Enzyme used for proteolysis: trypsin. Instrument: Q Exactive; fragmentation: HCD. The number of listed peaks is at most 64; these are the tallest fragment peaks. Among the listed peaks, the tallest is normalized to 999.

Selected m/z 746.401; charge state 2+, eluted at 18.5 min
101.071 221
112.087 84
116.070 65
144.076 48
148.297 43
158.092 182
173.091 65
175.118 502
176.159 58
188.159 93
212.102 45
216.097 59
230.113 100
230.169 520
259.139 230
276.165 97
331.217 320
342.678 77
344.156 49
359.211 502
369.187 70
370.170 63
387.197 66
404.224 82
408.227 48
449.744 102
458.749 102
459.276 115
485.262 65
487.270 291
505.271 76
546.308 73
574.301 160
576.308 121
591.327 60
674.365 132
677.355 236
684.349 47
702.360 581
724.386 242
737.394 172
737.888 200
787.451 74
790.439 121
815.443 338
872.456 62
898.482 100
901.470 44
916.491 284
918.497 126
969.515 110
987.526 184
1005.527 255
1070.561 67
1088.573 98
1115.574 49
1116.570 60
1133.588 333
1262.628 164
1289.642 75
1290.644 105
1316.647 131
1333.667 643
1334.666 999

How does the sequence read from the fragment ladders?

The precursor, m/z 746.401 with charge state 2+, has neutral mass 1490.787 Da.

Reading the y ions from the C-terminus, with water plus a proton (19.018) as the start:
y1 175.118: +156.100 = R
y2 276.165: +101.047 = T
y3 404.224: +128.059 = Q
y4 505.271: +101.047 = T
y5 576.308: +71.037 = A
y6 677.355: +101.047 = T
y7 790.439: +113.084 = L/I
y8 918.497: +128.058 = Q
y9 1005.527: +87.030 = S
y10 1133.588: +128.061 = Q
From the final y ion to the full peptide (MH+): 358.21 = E with the terminal +229.16

Here is the b series, read from the N-terminus and starting from a proton (1.007):
b1 359.211: +358.204 = E with the terminal +229.16
b2 487.270: +128.059 = Q
b3 574.301: +87.031 = S
b4 702.360: +128.059 = Q
b5 815.443: +113.083 = L/I
b6 916.491: +101.048 = T
b7 987.526: +71.035 = A
b8 1088.573: +101.047 = T
Taking water and the last b ion from MH+ leaves 385.21 = a gap, left open

The peptide in the match is [TMT6plex]-EQSQLTATQTR, at 1490.789 Da by calculation. The masses do not tell L from I, so that choice is not read from the ladders.

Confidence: 0.99
Explained peaks:
y1 175.118
y2 276.165
y3 404.224
y4 505.271
y5 576.308
y6 677.355
y7 790.439
y8 918.497
y9 1005.527
y10 1133.588
b1 359.211
b2 487.270
b3 574.301
b4 702.360
b5 815.443
b6 916.491
b7 987.526
b8 1088.573
y1-17 158.092
y2-17 259.139
y3-17 387.197
y8-17 901.470
y10-18 1115.574
y10-17 1116.570
b4-18 684.349
b6-18 898.482
b7-18 969.515
b8-18 1070.561
a1 331.217
a2 459.276
a3 546.308
a4 674.365
a5 787.451
p-18^2 737.394
p-17^2 737.888
int(TA) 173.091
int(TQ-18) 212.102
int(QS) 216.097
int(TQ) 230.113
int(QSQ) 344.156
Q immonium 101.071
R-17 immonium 112.087
intact tag 230.169